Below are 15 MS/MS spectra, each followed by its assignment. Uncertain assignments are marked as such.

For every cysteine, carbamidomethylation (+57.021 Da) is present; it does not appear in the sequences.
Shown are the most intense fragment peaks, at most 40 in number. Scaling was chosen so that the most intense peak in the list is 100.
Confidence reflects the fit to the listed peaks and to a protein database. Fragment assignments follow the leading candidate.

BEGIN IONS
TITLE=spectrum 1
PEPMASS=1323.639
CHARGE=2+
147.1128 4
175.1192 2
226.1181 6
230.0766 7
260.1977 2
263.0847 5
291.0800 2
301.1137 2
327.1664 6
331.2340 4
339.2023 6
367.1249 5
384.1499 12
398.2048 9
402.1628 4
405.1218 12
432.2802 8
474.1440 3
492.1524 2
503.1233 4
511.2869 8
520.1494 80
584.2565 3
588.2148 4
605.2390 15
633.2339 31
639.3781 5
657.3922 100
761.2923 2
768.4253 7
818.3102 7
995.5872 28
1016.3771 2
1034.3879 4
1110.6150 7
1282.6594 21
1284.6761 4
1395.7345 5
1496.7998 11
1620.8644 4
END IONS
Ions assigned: [(147.1128, "y1"), (226.1181, "QP internal"), (230.0766, "ND internal"), (260.1977, "y2"), (301.1137, "QGD internal"), (327.1664, "PQT internal"), (331.2340, "y3"), (339.2023, "PLQ internal"), (398.2048, "PQTA internal"), (402.1628, "QGDT internal"), (405.1218, "b3-NH3"), (432.2802, "y4"), (511.2869, "PQTAI internal"), (520.1494, "b4-NH3"), (633.2339, "b5-NH3"), (639.3781, "y6-H2O"), (657.3922, "y6"), (761.2923, "b6-NH3"), (768.4253, "y7-NH3"), (818.3102, "b7-NH3"), (995.5872, "y9"), (1034.3879, "b9-NH3"), (1110.6150, "y10"), (1282.6594, "y12"), (1395.7345, "y13"), (1496.7998, "y14")]
Putative peptide: CFNDIQGDTVTLGDDPLQPQTAIK (prob. 90%)
Calculated monoisotopic mass: 2645.2643 Da | Bonds covered: 10 of 23

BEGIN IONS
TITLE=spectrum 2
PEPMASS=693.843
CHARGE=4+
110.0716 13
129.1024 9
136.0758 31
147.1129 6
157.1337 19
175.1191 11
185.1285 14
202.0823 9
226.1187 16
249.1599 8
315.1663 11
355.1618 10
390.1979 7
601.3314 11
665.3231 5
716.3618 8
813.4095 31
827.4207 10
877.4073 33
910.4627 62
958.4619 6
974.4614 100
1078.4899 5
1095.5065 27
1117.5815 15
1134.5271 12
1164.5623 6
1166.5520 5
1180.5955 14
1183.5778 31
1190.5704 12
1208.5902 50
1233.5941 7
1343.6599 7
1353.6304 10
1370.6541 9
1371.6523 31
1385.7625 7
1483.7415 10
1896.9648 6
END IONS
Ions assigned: [(110.0716, "H immonium"), (136.0758, "Y immonium"), (175.1191, "y1"), (202.0823, "SN internal"), (315.1663, "SNL internal"), (601.3314, "y5-CH4SO"), (665.3231, "y5"), (716.3618, "y6-CH4SO"), (813.4095, "y7-CH4SO"), (877.4073, "y7"), (910.4627, "y8-CH4SO"), (974.4614, "y8"), (1095.5065, "b10"), (1180.5955, "a11"), (1183.5778, "y10-H2O"), (1190.5704, "b11-H2O"), (1208.5902, "b11"), (1343.6599, "a12"), (1371.6523, "b12")]
Putative peptide: VSHKPDTESNLYISNLPPDM[+15.9949]TLER (prob. 90%)
Calculated monoisotopic mass: 2771.3436 Da | Bonds covered: 7 of 23

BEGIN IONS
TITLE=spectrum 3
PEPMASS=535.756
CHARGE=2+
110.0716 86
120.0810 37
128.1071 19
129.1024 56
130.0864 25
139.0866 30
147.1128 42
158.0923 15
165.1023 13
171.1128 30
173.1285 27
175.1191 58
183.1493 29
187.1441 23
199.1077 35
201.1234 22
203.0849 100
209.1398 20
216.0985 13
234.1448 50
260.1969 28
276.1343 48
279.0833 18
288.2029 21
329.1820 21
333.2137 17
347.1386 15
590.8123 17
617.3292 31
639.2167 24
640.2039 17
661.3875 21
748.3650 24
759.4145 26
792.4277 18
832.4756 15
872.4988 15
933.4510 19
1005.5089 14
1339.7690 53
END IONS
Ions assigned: [(129.1024, "y1-H2O"), (130.0864, "y1-NH3"), (147.1128, "y1"), (234.1448, "y2"), (279.0833, "b2"), (333.2137, "y3"), (661.3875, "y6"), (792.4277, "y7")]
Putative peptide: M[+15.9949]MMTNLVSK (prob. 70%) or MM[+15.9949]MTNLVSK (prob. 30%)

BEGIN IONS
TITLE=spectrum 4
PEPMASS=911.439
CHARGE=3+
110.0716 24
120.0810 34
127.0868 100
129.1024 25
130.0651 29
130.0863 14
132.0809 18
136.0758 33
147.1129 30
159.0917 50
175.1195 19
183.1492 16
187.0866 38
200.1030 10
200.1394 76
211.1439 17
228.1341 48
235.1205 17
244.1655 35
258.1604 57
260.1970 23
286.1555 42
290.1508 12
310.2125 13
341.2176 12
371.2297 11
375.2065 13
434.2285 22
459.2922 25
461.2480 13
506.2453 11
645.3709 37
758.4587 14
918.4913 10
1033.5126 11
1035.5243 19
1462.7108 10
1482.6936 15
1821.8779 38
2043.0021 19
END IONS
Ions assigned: [(110.0716, "H immonium"), (129.1024, "y1-H2O"), (130.0863, "y1-NH3"), (136.0758, "Y immonium"), (147.1129, "y1"), (159.0917, "W immonium"), (258.1604, "a2"), (260.1970, "y2"), (286.1555, "b2"), (371.2297, "y3-NH3"), (459.2922, "y4"), (645.3709, "y5"), (758.4587, "y6"), (918.4913, "y7"), (1033.5126, "y8"), (2043.0021, "y16")]
Putative peptide: VWSTDTPHLQEEYLDCLWAQIK (prob. 90%)
Calculated monoisotopic mass: 2731.2952 Da | Bonds covered: 9 of 21

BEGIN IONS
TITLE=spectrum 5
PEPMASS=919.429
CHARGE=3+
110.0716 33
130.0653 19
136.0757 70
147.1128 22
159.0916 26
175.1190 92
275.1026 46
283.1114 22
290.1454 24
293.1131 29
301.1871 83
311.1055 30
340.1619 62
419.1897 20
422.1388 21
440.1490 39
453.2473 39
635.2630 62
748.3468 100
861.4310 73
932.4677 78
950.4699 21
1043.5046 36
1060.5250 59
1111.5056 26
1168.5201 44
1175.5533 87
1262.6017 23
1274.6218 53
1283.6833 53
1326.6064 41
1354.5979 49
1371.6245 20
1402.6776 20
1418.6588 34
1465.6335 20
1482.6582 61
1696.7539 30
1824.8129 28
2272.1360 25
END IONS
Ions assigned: [(110.0716, "H immonium"), (136.0757, "Y immonium"), (159.0916, "W immonium"), (175.1190, "y1"), (275.1026, "b2-H2O"), (283.1114, "YM[+15.9949]-CO internal"), (290.1454, "y2"), (293.1131, "b2"), (311.1055, "YM[+15.9949] internal"), (419.1897, "y3"), (422.1388, "b3-H2O"), (440.1490, "b3"), (635.2630, "y5"), (748.3468, "y6"), (861.4310, "y7"), (932.4677, "y8"), (1043.5046, "y9-NH3"), (1060.5250, "y9"), (1111.5056, "b9"), (1168.5201, "b10"), (1175.5533, "y10"), (1274.6218, "y11"), (1326.6064, "a11"), (1354.5979, "b11"), (1402.6776, "y12"), (1418.6588, "b12-CH4SO"), (1465.6335, "b12-NH3"), (1482.6582, "b12"), (1696.7539, "b14"), (1824.8129, "b15")]
Putative peptide: [+42.0106]-SYM[+15.9949]LGHLHNGWQVDQAILSEEDR (prob. 99%)
Calculated monoisotopic mass: 2755.2660 Da | Bonds covered: 15 of 22

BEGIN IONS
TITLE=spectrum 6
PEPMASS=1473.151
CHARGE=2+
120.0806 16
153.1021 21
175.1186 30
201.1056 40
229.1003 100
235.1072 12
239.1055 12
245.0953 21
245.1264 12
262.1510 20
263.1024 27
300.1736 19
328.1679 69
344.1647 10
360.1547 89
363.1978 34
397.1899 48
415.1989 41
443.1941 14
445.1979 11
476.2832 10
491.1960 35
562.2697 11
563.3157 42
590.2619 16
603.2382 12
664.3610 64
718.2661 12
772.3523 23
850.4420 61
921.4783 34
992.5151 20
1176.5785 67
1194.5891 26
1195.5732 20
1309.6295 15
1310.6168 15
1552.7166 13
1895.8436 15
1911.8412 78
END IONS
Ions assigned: [(120.0806, "F immonium"), (175.1186, "y1"), (201.1056, "PM-CO internal"), (229.1003, "PM internal"), (235.1072, "a2"), (245.1264, "y2-NH3"), (262.1510, "y2"), (263.1024, "b2"), (328.1679, "PMV internal"), (360.1547, "b3"), (363.1978, "y3"), (415.1989, "PMVS internal"), (476.2832, "y4"), (491.1960, "b4"), (562.2697, "a5"), (563.3157, "y5"), (590.2619, "b5"), (603.2382, "PFDQD internal"), (664.3610, "y6"), (718.2661, "PFDQDD internal"), (850.4420, "y7"), (921.4783, "y8"), (992.5151, "y9"), (1176.5785, "y10-H2O"), (1194.5891, "y10"), (1911.8412, "y16")]
Putative peptide: DFPMVSIEDPFDQDDW[+15.9949]AAWTSLTSR (prob. 99%)
Calculated monoisotopic mass: 2944.2862 Da | Bonds covered: 15 of 24

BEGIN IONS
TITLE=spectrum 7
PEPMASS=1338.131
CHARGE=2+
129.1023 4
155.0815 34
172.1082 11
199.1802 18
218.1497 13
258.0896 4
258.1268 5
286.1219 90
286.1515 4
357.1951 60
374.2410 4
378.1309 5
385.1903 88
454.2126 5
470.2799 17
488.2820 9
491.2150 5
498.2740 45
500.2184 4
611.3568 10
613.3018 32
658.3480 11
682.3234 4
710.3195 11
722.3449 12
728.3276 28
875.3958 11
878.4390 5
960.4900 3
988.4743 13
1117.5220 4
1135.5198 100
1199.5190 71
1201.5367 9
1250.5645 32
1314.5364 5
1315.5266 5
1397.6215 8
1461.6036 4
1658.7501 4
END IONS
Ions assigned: [(129.1023, "y1-H2O"), (199.1802, "a2"), (218.1497, "y2"), (374.2410, "y4"), (488.2820, "y5"), (611.3568, "b6"), (658.3480, "y7-CH4SO"), (722.3449, "y7"), (878.4390, "y9-CH4SO"), (1135.5198, "y11-CH4SO"), (1199.5190, "y11"), (1314.5364, "y12"), (1397.6215, "y13-CH4SO"), (1461.6036, "y13")]
Putative peptide: IIPGMVIDDFLFDPCGYSM[+15.9949]NGVAK (prob. 90%)
Calculated monoisotopic mass: 2674.2481 Da | Bonds covered: 8 of 23

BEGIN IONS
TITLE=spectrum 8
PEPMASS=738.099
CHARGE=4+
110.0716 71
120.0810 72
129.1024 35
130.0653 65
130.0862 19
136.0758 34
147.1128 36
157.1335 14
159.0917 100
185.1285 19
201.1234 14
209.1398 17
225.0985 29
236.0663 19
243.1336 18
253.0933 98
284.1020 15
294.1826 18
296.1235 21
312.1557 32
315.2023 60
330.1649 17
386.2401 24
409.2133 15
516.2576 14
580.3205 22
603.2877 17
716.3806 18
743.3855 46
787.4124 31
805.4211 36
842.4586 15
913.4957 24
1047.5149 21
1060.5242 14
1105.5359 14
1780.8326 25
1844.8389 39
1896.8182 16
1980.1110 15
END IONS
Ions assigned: [(110.0716, "H immonium"), (129.1024, "y1-H2O"), (130.0862, "y1-NH3"), (136.0758, "Y immonium"), (147.1128, "y1"), (157.1335, "IA-CO internal"), (159.0917, "W immonium"), (185.1285, "IA internal"), (201.1234, "y2-NH3"), (225.0985, "HS internal"), (315.2023, "y3"), (386.2401, "y4"), (516.2576, "b5-H2O"), (580.3205, "y6"), (603.2877, "b6-H2O"), (743.3855, "y7"), (787.4124, "b8-H2O"), (805.4211, "b8"), (842.4586, "y8"), (913.4957, "y9"), (1060.5242, "y10"), (1105.5359, "b10"), (1780.8326, "y17-CH4SO"), (1844.8389, "y17")]
Putative peptide: EGPIHSIAWNPGNSNEWM[+15.9949]AVYGHAPAK (prob. 90%)
Calculated monoisotopic mass: 2948.3664 Da | Bonds covered: 10 of 26

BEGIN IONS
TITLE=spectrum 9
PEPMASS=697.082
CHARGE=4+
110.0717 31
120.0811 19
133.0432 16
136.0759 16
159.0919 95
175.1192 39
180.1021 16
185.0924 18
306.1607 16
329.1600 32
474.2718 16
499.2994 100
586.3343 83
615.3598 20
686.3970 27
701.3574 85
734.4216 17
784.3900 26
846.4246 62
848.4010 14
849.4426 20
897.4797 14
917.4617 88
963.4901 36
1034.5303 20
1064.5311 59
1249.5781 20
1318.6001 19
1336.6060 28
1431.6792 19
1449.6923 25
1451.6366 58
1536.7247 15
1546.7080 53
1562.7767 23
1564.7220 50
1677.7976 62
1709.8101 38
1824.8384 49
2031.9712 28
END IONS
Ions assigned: [(110.0717, "H immonium"), (133.0432, "C(cam) immonium"), (175.1192, "y1"), (185.0924, "a2"), (499.2994, "y4"), (586.3343, "y5"), (701.3574, "y6"), (848.4010, "y7"), (897.4797, "y8-CH4SO"), (1451.6366, "b13"), (1536.7247, "a14"), (1546.7080, "b14-H2O"), (1564.7220, "b14"), (1677.7976, "b15"), (1824.8384, "b16")]
Putative peptide: DPGSCRPDITHQSLLM[+15.9949]LM[+15.9949]DSPLNR (prob. 90%)
Calculated monoisotopic mass: 2784.2993 Da | Bonds covered: 9 of 23

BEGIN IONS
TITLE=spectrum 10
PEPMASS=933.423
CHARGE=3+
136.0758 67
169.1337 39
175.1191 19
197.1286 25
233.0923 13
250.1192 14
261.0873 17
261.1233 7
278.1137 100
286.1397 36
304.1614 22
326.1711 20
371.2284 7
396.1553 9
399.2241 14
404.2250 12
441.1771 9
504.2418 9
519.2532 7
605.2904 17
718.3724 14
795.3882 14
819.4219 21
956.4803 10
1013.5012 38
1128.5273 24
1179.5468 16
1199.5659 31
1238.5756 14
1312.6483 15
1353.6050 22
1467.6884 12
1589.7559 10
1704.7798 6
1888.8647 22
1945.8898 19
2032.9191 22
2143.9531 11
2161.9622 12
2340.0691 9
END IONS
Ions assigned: [(136.0758, "Y immonium"), (169.1337, "PV-CO internal"), (175.1191, "y1"), (197.1286, "PV internal"), (250.1192, "a2"), (261.0873, "b2-NH3"), (261.1233, "YP internal"), (278.1137, "b2"), (304.1614, "y2"), (326.1711, "PVE internal"), (441.1771, "b3"), (504.2418, "y4"), (605.2904, "y5"), (718.3724, "y6"), (795.3882, "y15²⁺"), (819.4219, "y7"), (956.4803, "y8"), (1013.5012, "y9"), (1128.5273, "y10"), (1179.5468, "y23²⁺"), (1199.5659, "y11"), (1312.6483, "y12"), (1589.7559, "y15"), (1704.7798, "y16"), (1888.8647, "y18"), (1945.8898, "y19"), (2032.9191, "y20"), (2143.9531, "y21-H2O"), (2161.9622, "y21"), (2340.0691, "y23-H2O")]
Putative peptide: YNYPVESGPSDGGYLADGHTLTAEER (prob. 99%)
Calculated monoisotopic mass: 2797.2467 Da | Bonds covered: 19 of 25

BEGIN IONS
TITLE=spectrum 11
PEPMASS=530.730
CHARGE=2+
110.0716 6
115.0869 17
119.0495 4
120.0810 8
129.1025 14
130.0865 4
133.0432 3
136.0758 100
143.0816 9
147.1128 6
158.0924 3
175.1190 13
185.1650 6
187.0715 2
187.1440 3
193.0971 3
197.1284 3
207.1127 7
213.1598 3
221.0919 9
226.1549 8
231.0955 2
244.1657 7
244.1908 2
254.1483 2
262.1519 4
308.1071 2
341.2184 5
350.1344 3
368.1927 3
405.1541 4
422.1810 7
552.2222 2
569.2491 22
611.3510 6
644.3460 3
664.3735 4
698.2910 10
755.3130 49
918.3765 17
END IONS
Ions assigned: [(115.0869, "a2"), (120.0810, "F immonium"), (133.0432, "C(cam) immonium"), (136.0758, "Y immonium"), (143.0816, "b2"), (158.0924, "y1-NH3"), (175.1190, "y1"), (187.0715, "GE internal"), (193.0971, "YG-CO internal"), (221.0919, "YG internal"), (262.1519, "y2"), (308.1071, "FC internal"), (350.1344, "YGE internal"), (405.1541, "y3-NH3"), (422.1810, "y3"), (552.2222, "y4-NH3"), (569.2491, "y4"), (698.2910, "y5"), (755.3130, "y6"), (918.3765, "y7")]
Putative peptide: AAYGEFCSR (prob. 99%)
Calculated monoisotopic mass: 1059.4444 Da | Bonds covered: 7 of 8

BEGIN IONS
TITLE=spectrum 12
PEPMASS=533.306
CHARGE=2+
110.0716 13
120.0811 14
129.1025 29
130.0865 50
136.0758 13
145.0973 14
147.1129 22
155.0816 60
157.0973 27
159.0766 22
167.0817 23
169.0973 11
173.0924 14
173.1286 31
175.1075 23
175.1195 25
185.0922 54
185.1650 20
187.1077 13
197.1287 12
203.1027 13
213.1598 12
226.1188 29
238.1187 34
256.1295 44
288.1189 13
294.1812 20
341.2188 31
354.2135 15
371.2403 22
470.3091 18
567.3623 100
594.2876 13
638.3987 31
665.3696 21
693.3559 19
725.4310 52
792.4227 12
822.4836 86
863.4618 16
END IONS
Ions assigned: [(145.0973, "a2"), (155.0816, "b2-H2O"), (157.0973, "PS-CO internal"), (159.0766, "SA internal"), (167.0817, "PS-H2O internal"), (169.0973, "AP internal"), (173.0924, "b2"), (175.1195, "y1"), (185.0922, "PS internal"), (197.1287, "PV internal"), (226.1188, "b3-H2O"), (238.1187, "APS-H2O internal"), (256.1295, "APS internal"), (294.1812, "PVP internal"), (354.2135, "y3-NH3"), (371.2403, "y3"), (470.3091, "y4"), (567.3623, "y5"), (638.3987, "y6"), (725.4310, "y7"), (792.4227, "b9"), (822.4836, "y8")]
Putative peptide: ATAPSAPVPVR (prob. 99%)
Calculated monoisotopic mass: 1064.5978 Da | Bonds covered: 9 of 10

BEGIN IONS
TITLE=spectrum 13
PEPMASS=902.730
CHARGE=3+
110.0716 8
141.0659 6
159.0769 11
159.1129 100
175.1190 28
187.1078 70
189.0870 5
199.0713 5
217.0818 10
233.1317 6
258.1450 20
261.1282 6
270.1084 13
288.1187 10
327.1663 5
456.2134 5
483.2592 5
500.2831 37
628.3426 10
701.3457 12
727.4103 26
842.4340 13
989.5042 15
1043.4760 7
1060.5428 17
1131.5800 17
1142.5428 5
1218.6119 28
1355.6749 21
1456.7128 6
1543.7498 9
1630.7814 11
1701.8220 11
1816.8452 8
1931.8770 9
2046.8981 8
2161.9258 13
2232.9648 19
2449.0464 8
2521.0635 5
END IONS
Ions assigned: [(110.0716, "H immonium"), (141.0659, "AS-H2O internal"), (159.0769, "AS internal"), (159.1129, "a2"), (175.1190, "y1"), (187.1078, "b2"), (189.0870, "ST internal"), (199.0713, "SE-H2O internal"), (217.0818, "SE internal"), (258.1450, "b3"), (270.1084, "ASE-H2O internal"), (288.1187, "ASE internal"), (327.1663, "b4-H2O"), (456.2134, "b5-H2O"), (483.2592, "y4-NH3"), (500.2831, "y4"), (628.3426, "y5"), (727.4103, "y6"), (842.4340, "y7"), (989.5042, "y8"), (1060.5428, "y9"), (1131.5800, "y10"), (1218.6119, "y11"), (1355.6749, "y12"), (1456.7128, "y13"), (1543.7498, "y14"), (1630.7814, "y15"), (1701.8220, "y16"), (1816.8452, "y17"), (1931.8770, "y18"), (2046.8981, "y19"), (2161.9258, "y20"), (2232.9648, "y21"), (2449.0464, "y23")]
Putative peptide: SVASEADDDDASSTHSAAFDVQPIDR (prob. 99%)
Calculated monoisotopic mass: 2705.1689 Da | Bonds covered: 21 of 25

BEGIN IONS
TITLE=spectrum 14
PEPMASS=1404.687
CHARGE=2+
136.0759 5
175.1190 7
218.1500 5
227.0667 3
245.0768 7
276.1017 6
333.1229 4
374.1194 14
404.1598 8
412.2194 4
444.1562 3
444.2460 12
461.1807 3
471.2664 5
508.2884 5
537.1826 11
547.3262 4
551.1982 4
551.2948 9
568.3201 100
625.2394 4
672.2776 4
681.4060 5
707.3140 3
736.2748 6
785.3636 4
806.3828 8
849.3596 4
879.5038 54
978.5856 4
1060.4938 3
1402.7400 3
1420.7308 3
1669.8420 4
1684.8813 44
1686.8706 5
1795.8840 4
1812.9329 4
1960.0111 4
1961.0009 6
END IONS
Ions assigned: [(136.0759, "Y immonium"), (175.1190, "y1"), (276.1017, "b2"), (333.1229, "QM[+15.9949]G internal"), (404.1598, "b3"), (461.1807, "QQM[+15.9949]G internal"), (471.2664, "y4"), (551.1982, "b4"), (551.2948, "y5-NH3"), (568.3201, "y5"), (672.2776, "b6-CH4SO"), (681.4060, "y6"), (736.2748, "b6"), (785.3636, "b7-CH4SO"), (849.3596, "b7"), (879.5038, "y8"), (1060.4938, "b9-CH4SO"), (1402.7400, "y13"), (1684.8813, "y17"), (1812.9329, "y18"), (1960.0111, "y19"), (1961.0009, "y19 isotope")]
Putative peptide: M[+15.9949]QQM[+15.9949]GQIFQPGGAGGYFVPTIPPAQR (prob. 99%)
Calculated monoisotopic mass: 2807.3523 Da | Bonds covered: 13 of 25

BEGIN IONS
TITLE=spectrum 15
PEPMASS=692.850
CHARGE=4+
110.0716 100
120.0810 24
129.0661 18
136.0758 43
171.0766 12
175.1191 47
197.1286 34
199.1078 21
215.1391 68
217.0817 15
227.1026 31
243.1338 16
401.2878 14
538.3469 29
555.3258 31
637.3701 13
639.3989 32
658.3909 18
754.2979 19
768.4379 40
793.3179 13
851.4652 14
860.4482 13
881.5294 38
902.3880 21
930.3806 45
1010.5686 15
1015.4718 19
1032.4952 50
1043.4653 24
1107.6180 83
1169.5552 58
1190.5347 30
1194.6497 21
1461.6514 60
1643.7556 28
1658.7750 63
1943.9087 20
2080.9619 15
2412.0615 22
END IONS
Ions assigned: [(110.0716, "H immonium"), (120.0810, "F immonium"), (175.1191, "y1"), (199.1078, "PE-CO internal"), (215.1391, "EI-CO internal"), (217.0817, "b2"), (227.1026, "PE internal"), (243.1338, "EI internal"), (401.2878, "y3"), (538.3469, "y4"), (639.3989, "y5"), (768.4379, "y6"), (793.3179, "b7"), (881.5294, "y7"), (902.3880, "a8"), (930.3806, "b8"), (1010.5686, "y8"), (1015.4718, "a9"), (1043.4653, "b9"), (1107.6180, "y9"), (1190.5347, "b10"), (1194.6497, "y10"), (1461.6514, "b13"), (1643.7556, "b15-H2O")]
Putative peptide: TDTSNHHHIFVGDLSPEIETHILR (prob. 99%)
Calculated monoisotopic mass: 2767.3678 Da | Bonds covered: 15 of 23

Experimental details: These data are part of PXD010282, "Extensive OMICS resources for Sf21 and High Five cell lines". Species in the dataset: Spodoptera frugiperda and Trichoplusia ni. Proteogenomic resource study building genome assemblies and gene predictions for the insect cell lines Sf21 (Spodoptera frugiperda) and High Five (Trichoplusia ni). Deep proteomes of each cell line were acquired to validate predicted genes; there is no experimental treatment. Peptides were generated by digestion with trypsin. Multiply charged fragments may be listed at their singly charged m/z, since the data were charge-deconvoluted.